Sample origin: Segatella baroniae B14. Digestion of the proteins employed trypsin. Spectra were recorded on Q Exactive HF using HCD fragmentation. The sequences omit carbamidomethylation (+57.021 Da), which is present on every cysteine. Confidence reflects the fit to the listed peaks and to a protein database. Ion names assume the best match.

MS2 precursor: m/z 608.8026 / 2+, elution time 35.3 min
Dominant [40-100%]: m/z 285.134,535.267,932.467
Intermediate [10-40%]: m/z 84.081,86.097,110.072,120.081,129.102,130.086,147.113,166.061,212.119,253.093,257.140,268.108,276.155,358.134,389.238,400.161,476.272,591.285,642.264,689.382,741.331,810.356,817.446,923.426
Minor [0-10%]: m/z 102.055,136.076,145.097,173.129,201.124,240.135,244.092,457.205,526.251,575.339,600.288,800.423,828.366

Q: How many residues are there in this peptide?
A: The peptide has 10 residues.

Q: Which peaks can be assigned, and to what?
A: y1 (147.113); y2 (276.155); y3 (389.238); y4 (476.272); y5 (575.339); y6 (689.382); y7 (817.446); y8 (932.467); y9²⁺ (535.267); b2 (285.134); b3 (400.161); b5 (642.264); b6 (741.331); b7 (828.366); y1-H2O (129.102); y1-NH3 (130.086); b7-H2O (810.356); a2 (257.140); precursor-NH3²⁺ (600.288); internal-SL-CO (173.129); internal-SL (201.124); internal-DQ (244.092); internal-HD (253.093); internal-DQN (358.134); internal-DQNV (457.205); imm(K-NH3) (84.081); imm(L/I) (86.097); imm(E) (102.055); imm(H) (110.072); imm(F) (120.081)

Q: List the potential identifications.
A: FHDQNVSLEK
P(correct): 99%

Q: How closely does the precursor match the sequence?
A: Compared with the calculated m/z (608.8015), the error amounts to +1.8 ppm.

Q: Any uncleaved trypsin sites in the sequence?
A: Zero missed sites.